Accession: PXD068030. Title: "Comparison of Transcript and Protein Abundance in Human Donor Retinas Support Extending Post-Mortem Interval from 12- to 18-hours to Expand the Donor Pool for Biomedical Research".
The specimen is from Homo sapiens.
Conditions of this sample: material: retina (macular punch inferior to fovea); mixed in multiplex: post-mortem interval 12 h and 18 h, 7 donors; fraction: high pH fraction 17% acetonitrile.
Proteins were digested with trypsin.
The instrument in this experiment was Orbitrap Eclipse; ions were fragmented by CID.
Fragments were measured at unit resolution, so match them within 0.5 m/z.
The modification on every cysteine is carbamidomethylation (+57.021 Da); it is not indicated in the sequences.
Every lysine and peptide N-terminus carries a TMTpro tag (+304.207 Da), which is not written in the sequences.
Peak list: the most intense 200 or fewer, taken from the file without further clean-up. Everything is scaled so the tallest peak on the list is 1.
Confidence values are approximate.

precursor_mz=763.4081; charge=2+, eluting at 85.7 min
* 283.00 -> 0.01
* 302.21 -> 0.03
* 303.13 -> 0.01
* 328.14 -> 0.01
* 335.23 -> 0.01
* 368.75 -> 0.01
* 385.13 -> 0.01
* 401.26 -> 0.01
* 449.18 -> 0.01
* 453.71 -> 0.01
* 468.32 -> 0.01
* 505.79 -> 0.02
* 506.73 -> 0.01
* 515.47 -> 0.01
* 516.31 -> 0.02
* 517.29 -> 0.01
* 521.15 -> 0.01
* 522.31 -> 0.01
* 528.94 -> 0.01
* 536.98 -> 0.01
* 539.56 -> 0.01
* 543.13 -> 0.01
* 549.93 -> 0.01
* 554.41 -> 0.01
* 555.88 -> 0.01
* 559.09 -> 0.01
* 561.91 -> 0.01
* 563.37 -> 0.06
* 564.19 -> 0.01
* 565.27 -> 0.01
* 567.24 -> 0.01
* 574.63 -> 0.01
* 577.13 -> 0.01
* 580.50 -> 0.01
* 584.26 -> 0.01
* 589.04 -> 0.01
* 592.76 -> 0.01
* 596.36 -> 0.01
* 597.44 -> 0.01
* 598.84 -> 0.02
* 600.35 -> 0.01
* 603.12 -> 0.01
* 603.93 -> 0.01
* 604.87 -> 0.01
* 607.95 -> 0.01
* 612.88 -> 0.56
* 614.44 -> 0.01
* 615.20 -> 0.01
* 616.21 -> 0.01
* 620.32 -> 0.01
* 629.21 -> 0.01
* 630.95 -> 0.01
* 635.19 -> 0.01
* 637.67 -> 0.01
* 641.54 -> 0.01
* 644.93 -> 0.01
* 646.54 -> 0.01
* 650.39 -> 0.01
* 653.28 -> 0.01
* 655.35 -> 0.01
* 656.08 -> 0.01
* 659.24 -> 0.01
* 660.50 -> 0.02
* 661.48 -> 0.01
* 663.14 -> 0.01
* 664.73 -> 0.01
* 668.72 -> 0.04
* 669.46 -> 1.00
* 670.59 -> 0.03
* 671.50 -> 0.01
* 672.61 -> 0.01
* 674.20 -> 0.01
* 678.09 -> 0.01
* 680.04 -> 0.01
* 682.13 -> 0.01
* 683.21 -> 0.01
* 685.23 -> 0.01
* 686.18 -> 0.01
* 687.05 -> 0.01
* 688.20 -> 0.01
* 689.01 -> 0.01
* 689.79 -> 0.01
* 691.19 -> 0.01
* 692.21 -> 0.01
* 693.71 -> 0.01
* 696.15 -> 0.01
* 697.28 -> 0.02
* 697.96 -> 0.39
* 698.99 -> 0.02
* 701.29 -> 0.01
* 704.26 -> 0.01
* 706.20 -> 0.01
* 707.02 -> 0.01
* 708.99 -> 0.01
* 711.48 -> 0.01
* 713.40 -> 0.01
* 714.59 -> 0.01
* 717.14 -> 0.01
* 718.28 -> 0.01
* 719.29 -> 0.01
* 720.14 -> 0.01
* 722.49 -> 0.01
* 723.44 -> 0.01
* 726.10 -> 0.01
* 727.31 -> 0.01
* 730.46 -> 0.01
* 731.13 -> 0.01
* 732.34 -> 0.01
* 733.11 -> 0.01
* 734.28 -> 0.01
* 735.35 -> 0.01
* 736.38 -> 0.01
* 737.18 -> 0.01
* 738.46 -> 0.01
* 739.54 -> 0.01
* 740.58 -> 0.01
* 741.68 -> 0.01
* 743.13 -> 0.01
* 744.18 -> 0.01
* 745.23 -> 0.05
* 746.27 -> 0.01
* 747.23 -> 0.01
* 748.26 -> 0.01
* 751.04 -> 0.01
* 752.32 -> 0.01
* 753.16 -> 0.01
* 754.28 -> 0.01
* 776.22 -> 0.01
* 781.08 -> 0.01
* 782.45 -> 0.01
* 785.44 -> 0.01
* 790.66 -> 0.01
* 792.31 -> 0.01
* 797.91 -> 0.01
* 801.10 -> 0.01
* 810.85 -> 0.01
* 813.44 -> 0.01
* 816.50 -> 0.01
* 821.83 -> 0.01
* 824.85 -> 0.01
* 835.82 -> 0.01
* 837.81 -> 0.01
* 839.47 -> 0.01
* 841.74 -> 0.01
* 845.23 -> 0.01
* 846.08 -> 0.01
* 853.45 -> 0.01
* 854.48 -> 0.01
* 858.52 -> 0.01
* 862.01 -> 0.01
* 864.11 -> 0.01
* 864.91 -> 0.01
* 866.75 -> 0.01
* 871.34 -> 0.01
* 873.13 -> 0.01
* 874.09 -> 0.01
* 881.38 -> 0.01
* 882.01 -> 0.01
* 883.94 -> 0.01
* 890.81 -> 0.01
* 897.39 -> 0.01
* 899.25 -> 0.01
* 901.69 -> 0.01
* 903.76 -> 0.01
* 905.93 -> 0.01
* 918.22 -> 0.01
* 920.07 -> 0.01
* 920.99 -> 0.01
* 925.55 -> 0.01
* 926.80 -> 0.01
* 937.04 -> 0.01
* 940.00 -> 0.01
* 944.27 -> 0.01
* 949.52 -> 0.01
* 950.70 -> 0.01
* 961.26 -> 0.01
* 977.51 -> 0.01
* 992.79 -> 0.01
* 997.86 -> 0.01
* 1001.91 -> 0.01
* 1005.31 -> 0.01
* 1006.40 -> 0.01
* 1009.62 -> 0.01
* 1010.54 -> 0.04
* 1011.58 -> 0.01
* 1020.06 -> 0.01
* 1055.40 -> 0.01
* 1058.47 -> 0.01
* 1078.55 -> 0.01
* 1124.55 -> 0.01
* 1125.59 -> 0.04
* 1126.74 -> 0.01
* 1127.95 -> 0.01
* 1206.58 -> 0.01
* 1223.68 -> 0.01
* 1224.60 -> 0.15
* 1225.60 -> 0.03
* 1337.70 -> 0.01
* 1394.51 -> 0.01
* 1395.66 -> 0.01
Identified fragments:
| m/z | ion |
|---|---|
| 302.21 | y3 +IGL |
| 516.31 | y5 +DV |
| 1010.54 | b6 |
| 1125.59 | b7 +D |
| 1224.60 | b8 +V |
| 517.29 | y5 13C |
| 1011.58 | b6 13C |
| 1126.74 | b7 13C |
| 1225.60 | b8 13C |
Sequences that fit:
1. YGQEDIDVIGL, probability 0.90
Modified residues: only the fixed ones; Monoisotopic mass: 1524.7996 Da; Precursor error: +1.3 ppm; Explained intensity: 11%; Backbone bonds with an ion: 3 of 10; From protein: S-arrestin (SAG, P10523); Location: 71-81; Protein's organism: Homo sapiens; Neutral mass: 1524.802 Da; Order taken from the database: Y1-I6, I9-L11